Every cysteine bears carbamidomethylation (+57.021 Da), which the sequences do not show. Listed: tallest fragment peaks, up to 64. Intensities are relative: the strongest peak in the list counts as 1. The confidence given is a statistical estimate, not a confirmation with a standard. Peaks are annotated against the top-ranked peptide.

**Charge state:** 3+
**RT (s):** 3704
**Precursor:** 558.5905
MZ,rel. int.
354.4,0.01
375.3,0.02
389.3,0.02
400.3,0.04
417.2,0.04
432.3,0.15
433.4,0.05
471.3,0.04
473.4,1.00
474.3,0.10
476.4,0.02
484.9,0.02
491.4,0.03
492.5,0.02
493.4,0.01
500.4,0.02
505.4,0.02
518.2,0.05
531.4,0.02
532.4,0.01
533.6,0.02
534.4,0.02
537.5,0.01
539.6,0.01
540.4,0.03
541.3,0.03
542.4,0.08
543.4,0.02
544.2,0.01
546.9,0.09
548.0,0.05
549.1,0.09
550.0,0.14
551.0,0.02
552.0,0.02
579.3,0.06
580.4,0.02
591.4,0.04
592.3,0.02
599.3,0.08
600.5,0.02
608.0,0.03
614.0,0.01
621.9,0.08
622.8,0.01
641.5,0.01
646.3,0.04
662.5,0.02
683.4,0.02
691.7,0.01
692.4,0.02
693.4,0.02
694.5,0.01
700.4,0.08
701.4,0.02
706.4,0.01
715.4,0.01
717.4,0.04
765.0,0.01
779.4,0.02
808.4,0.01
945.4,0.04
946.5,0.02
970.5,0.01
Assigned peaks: 432.3 -> y4; 579.3 -> y5 +F; 484.9 -> y8(2+) +CDN; 542.4 -> y9(2+) +D; 591.4 -> b5; 491.4 -> b8(2+) +DCD; 621.9 -> b10(2+) +NF; 433.4 -> y4 M+1; 580.4 -> y5 M+1; 592.3 -> b5 M+1
Proposed peptide: YKAEVDCDNFGSIR (secure, 99%)
Mods: only the fixed ones
Molecular formula: C71H108N20O25S
Theoretical neutral mass: 1672.7515 Da
Backbone bonds with an ion: 5 of 13
Neutral mass: 1672.750 Da

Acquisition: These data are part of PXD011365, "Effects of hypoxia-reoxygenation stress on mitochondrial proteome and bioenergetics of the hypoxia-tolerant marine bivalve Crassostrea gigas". The biological material was derived from Magallana gigas. Sample details: material: gill mitochondria; extract: phosphoprotein-enriched mitochondrial proteins. The protease used was trypsin. The spectra were recorded with CID fragmentation. MS2 resolution: low (0.5 m/z tolerance).